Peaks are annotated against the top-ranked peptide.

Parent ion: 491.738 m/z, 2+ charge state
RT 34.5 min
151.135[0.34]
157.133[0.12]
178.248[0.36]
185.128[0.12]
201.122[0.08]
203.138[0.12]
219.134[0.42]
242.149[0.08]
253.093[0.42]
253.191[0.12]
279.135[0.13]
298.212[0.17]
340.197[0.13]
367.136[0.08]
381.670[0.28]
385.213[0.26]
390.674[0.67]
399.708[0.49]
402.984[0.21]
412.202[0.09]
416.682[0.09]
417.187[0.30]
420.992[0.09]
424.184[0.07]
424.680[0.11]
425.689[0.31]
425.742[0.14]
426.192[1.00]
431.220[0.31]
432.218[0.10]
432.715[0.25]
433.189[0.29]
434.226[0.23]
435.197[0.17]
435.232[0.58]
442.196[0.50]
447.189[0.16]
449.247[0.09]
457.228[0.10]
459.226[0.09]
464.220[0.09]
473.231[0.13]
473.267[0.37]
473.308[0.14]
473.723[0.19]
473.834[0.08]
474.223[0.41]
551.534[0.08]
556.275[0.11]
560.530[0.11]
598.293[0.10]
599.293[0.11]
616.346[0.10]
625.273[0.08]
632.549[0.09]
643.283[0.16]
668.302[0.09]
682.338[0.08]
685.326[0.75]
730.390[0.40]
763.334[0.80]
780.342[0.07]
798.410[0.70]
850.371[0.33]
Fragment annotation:
203.138 → y2
340.197 → y3
616.346 → y5
730.390 → y6
434.226 → y7++
253.093 → b2
367.136 → b3
643.283 → b5
780.342 → b6
390.674 → b6++
426.192 → b7++
625.273 → b5-H2O
381.670 → b6-H2O++
417.187 → b7-H2O++
Potential peptides:
1. DHNYIHAL - 0.99
Formula: C44H63N13O13
Bond coverage: 6 of 7
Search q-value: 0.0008
Apparently also in the isolation window: ALISNSHQL, charge 2, m/z 491.77; its peaks: b2 185.128, b3 298.212, y5 598.293, y6 685.326, y7 798.410

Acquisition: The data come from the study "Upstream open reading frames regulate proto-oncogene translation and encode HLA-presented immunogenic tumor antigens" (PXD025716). Origin (species): Homo sapiens. The sample: material: CD34-enriched hematopoietic progenitor cells from mobilized blood; clinical group: benign (no hematological malignancy); extract: HLA class I peptides (W6/32 immunoaffinity); method: nano-LC-MS/MS, Orbitrap Fusion Lumos, CID, positive. Keep in mind that nobody digested this sample with a protease before measuring it. Fragmentation mode: CID.